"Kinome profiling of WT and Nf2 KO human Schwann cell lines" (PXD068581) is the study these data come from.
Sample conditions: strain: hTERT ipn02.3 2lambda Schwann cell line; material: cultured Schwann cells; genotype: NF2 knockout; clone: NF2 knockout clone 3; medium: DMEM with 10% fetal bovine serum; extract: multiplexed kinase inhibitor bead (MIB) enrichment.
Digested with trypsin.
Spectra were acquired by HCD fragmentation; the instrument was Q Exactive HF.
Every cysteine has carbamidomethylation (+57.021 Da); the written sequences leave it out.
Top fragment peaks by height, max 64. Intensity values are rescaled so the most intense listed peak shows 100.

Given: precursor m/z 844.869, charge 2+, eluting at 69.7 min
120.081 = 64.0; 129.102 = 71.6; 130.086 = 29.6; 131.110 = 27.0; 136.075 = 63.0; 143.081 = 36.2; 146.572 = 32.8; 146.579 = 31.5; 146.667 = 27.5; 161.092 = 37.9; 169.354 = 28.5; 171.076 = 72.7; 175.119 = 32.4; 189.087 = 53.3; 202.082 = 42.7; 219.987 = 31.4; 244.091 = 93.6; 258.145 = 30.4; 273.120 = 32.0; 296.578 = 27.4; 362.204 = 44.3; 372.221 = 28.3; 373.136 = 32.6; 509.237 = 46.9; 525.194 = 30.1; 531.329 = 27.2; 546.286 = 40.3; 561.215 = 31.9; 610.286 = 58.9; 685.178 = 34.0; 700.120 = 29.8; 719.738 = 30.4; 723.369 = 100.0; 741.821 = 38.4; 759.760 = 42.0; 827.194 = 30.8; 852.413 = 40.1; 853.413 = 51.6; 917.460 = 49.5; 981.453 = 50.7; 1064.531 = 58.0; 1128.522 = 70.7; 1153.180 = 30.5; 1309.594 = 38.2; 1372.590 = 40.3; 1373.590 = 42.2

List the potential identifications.
STQDEFEELTM[Oxidation]SQK
Confidence: very high, 99%

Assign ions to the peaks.
362.204 y3+
509.237 y4+
610.286 y5+
723.369 y6+
852.413 y7+
981.453 y8+
1128.522 y9+
1372.590 y11+
189.087 b2+
561.215 b5+
129.102 y1-H2O+
130.086 y1-NH3+
258.145 y2-NH3+
546.286 y5-CH4SO+
917.460 y8-CH4SO+
1064.531 y9-CH4SO+
741.821 y12-H2O++
171.076 b2-H2O+
161.092 a2+
244.091 internal QD
373.136 internal QDE
120.081 imm(F)
1373.590 y11+ 13C